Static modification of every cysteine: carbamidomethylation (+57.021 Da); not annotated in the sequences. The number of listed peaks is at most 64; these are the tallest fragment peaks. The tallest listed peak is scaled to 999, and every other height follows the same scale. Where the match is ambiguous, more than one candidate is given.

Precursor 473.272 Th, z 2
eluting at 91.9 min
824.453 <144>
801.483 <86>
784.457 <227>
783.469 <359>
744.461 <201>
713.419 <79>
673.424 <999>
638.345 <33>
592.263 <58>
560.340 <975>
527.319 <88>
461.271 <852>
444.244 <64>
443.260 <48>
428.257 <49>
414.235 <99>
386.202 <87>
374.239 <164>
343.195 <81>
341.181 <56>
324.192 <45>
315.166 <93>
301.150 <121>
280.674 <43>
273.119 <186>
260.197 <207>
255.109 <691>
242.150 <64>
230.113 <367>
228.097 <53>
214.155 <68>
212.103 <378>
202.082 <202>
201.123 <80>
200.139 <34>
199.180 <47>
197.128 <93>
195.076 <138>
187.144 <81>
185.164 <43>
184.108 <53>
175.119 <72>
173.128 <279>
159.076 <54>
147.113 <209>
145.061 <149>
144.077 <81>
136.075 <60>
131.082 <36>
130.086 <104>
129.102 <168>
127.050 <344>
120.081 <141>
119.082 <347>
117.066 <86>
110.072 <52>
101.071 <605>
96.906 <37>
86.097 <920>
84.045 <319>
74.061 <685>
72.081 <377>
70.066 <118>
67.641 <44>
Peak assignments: 147.11 y_1 +K; 260.20 y_2 +I; 374.24 y_4 +GG; 560.34 y_6 +SV; 280.67 y_6(2+); 673.42 y_7 +L; 159.08 b_2 +SA; 273.12 b_3 +N; 386.20 b_4 +L; 129.10 y_1-H2O; 130.09 y_1-NH3; 255.11 b_3-H2O; 131.08 a_2; 301.15 internal SVGG; 315.17 internal NLS; 414.24 internal NLSV; 72.08 immonium V; 86.10 immonium L/I
Potential peptides:
1. SANLSVGGIK (70%)
2. SANLVSGGIK (25%)
The order of two neighbouring residues is in doubt.

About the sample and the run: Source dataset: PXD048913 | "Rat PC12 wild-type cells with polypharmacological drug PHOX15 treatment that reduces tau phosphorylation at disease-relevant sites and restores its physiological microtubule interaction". Sample: Rattus norvegicus. The enzyme used for digestion was trypsin. Recorded on Q Exactive.